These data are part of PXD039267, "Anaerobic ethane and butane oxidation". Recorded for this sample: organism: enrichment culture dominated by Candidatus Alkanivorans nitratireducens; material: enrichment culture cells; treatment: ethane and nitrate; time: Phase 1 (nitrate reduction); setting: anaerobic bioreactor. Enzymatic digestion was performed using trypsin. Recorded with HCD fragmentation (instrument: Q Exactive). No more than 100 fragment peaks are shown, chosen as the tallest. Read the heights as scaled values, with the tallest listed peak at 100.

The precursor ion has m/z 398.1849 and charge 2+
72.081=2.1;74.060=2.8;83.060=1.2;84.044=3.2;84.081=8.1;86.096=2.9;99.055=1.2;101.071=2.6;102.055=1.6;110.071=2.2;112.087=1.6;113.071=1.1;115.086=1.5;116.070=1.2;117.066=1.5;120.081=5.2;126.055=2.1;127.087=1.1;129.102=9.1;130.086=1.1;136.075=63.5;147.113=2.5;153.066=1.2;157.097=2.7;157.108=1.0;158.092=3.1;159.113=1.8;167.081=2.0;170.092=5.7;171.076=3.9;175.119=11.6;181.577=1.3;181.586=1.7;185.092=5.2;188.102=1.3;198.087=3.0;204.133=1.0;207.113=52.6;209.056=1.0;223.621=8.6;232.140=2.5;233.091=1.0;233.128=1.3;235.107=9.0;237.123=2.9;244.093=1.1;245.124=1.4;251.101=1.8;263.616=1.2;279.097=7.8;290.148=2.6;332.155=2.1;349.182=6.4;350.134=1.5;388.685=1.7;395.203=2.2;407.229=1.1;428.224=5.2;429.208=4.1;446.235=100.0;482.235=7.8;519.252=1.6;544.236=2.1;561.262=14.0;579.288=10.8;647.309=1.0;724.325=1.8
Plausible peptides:
#1 AYDPSSR, probability 98%
Mods: none | Formula: C33H50N10O13 | Calculated monoisotopic mass: 794.3559 Da | Error: -0.8 ppm | Precursor neutral mass: 794.355 Da
Fragment matches: 112.087 -> R-NH3 immonium, 136.075 -> Y immonium, 157.097 -> internal-PS-CO, 157.108 -> y1-H2O, 158.092 -> y1-NH3, 167.081 -> internal-PS-H2O, 175.119 -> y1, 185.092 -> internal-PS, 207.113 -> a2, 223.621 -> y4++, 235.107 -> b2, 245.124 -> y2-NH3, 251.101 -> internal-YD-CO, 279.097 -> internal-YD, 332.155 -> y3-NH3, 349.182 -> y3, 350.134 -> b3, 428.224 -> y4-H2O, 429.208 -> y4-NH3, 446.235 -> y4, 544.236 -> y5-NH3, 561.262 -> y5, 724.325 -> y6